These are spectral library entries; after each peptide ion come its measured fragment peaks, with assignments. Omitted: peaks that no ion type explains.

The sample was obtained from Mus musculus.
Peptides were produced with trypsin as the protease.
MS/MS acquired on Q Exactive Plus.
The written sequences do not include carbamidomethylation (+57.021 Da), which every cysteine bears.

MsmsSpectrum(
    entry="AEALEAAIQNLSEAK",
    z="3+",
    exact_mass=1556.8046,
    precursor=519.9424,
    peakList=[(201.087,100.0,"b2"),(434.223,91.2,"y4"),(772.379,85.7,"y7-NH3"),(272.124,84.2,"b3"),(173.092,82.9,"a2"),(661.348,82.7,"y6"),(789.408,73.8,"y7"),(157.133,63.8,"internal AL-CO"),(218.150,59.8,"y2"),(129.102,53.1,"y1-H2O"),(147.112,42.2,"y1"),(185.128,42.2,"internal AL"),(547.307,35.9,"y5"),(314.170,35.1,"internal EAL"),(386.203,32.3,"y7-H2O 2+"),(200.140,31.9,"y2-H2O"),(585.282,31.6,"b6"),(656.326,29.9,"b7"),(385.208,28.9,"b4"),(243.133,28.4,"internal LE"),(130.086,26.8,"y1-NH3")]
)
Certainty: 0.99

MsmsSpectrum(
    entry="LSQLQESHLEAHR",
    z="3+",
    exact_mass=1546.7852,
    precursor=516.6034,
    peakList=[(175.119,100.0,"y1"),(173.128,63.3,"a2"),(110.071,59.2,"Imm-H"),(545.258,55.5,"y9-NH3 2+"),(625.339,53.3,"y5"),(610.311,47.4,"y10 2+"),(216.097,42.0,"internal SQ"),(978.474,41.5,"y8"),(512.254,39.1,"y4"),(849.427,38.0,"y7"),(383.216,37.0,"y3"),(717.854,32.0,"y12 2+"),(201.123,31.3,"b2"),(665.828,26.3,"y11-NH3 2+"),(762.399,23.4,"y6"),(1106.531,22.2,"y9"),(312.177,22.2,"y2"),(425.220,19.7,"y7 2+"),(544.766,19.5,"y9-H2O 2+"),(242.149,18.7,"internal QL"),(665.339,17.6,"y11-H2O 2+")]
)
Certainty: 0.99

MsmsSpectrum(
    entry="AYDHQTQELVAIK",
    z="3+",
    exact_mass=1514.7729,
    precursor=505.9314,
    peakList=[(136.075,100.0,"Imm-Y"),(207.112,51.7,"a2"),(147.112,45.5,"y1"),(129.102,44.7,"y1-H2O"),(331.233,27.5,"y3"),(253.092,25.6,"internal DH"),(430.301,23.6,"y4"),(110.071,21.6,"Imm-H"),(260.196,19.5,"y2"),(130.086,19.2,"y1-NH3"),(672.425,16.1,"y6"),(543.384,12.3,"y5"),(185.165,10.5,"internal LV-CO"),(615.250,9.5,"b5"),(213.159,9.1,"internal LV"),(973.397,8.8,"b8"),(487.195,7.8,"b4"),(284.196,6.5,"internal LVA"),(416.155,6.3,"internal YDH"),(844.351,6.1,"b7"),(381.151,6.0,"internal DHQ"),(482.201,5.7,"internal DHQT"),(171.112,5.7,"internal VA"),(698.283,5.5,"b6-H2O"),(716.301,5.5,"b6")]
)
Certainty: 0.99